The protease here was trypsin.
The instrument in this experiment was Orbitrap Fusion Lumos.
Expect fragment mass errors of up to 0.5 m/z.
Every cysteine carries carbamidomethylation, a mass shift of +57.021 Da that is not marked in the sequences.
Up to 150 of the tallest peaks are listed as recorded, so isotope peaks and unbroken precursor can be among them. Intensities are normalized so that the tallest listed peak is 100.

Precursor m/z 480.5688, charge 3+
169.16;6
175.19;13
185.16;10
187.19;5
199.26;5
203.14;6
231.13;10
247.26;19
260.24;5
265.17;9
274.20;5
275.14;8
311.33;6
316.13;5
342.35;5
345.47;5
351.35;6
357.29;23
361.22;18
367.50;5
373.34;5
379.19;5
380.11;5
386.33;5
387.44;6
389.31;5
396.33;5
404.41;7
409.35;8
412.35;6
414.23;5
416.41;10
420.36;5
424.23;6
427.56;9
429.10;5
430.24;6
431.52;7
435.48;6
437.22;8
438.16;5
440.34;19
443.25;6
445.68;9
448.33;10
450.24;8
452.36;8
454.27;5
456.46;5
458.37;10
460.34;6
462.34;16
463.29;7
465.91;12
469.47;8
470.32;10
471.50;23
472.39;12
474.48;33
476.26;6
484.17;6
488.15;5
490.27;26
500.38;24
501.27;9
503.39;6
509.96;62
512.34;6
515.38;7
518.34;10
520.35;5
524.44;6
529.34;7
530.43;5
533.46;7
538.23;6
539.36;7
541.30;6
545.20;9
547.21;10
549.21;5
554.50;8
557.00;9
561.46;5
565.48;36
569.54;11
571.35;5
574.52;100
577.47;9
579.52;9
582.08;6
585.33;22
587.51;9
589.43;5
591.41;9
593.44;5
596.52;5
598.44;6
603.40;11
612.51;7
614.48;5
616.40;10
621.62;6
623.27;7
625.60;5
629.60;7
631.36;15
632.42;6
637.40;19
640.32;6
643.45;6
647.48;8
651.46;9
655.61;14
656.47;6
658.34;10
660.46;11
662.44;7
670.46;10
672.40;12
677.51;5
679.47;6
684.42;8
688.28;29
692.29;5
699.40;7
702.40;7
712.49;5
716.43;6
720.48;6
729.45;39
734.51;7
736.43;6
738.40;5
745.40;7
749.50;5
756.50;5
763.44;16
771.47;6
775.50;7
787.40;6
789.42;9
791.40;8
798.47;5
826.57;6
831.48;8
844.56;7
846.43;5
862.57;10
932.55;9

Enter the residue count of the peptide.
It contains 12 residues.

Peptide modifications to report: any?
No, none to report.

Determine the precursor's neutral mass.
A neutral mass of 1438.685 Da follows from (m/z − 1.00728) × 3.

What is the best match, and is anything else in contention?
1. EYEARGPFESVR (0.99)

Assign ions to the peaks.
| m/z | ion |
|---|---|
| 574.52 | y10++ |
| 509.96 | y9++ |
| 565.48 | y10-H2O++ |
| 474.48 | y8++ |
| 490.27 | y4 |
| 637.40 | y5 |
| 361.22 | y3 |
| 631.36 | b5-H2O |
| 175.19 | y1 |
| 265.17 | a2 |
| 791.40 | y7 |
| 734.51 | y6 |
| 632.42 | b5-H2O isotope |
| 274.20 | y2 |

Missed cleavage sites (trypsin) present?
Missed cleavage count: 1; located after R5.

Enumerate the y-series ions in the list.
y1, y2, y3, y4, y5, y6, y7, y8, y9 and y10.

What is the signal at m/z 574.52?
The signal at m/z 574.52 corresponds to y10++, namely the last 10 residues (EARGPFESVR), charge 2+.